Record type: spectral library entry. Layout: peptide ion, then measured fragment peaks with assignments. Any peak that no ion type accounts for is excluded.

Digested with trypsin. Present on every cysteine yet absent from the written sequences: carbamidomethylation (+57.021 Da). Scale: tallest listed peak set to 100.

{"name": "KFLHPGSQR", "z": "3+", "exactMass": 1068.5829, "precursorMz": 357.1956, "data": {"341.177": [37.6, "y6 2+"],"351.534": [55.4, "parent-NH3 3+"],"398.223": [47.0, "internal FLH"],"447.243": [47.8, "y4"],"471.263": [31.5, "y8 2+"],"526.305": [15.9, "b4"],"544.286": [100.0, "y5"],"681.332": [15.9, "y6"],"794.422": [8.0, "y7"],"895.497": [8.0, "b8"]}}
P(correct): 99%

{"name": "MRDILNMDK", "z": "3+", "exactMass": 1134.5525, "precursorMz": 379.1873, "data": {"262.132": [48.4, "y2"],"271.118": [24.5, "b2-NH3"],"367.193": [36.2, "y6 2+"],"403.167": [96.8, "b3"],"507.229": [72.9, "y4"],"516.265": [100.0, "b4"],"603.283": [36.2, "y5-NH3"],"620.298": [24.5, "y5"],"629.337": [36.2, "b5"],"1135.556": [29.8, "parent"]}}
P(correct): 99%

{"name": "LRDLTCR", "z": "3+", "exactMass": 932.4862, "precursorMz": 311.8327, "data": {"133.042": [8.5, "Imm-C(cam)"],"175.118": [8.3, "y1"],"218.605": [16.7, "y3 2+"],"253.162": [21.1, "b2-NH3"],"270.185": [12.5, "b2"],"305.832": [29.2, "parent-H2O 3+"],"335.151": [96.0, "y2"],"357.226": [20.9, "a3"],"385.217": [100.0, "b3"],"410.703": [19.6, "y6 2+"],"418.186": [16.9, "y3-H2O"],"436.190": [92.7, "y3"],"470.297": [37.4, "a4"],"498.298": [73.7, "b4"],"933.495": [33.4, "parent"]}}
P(correct): 99%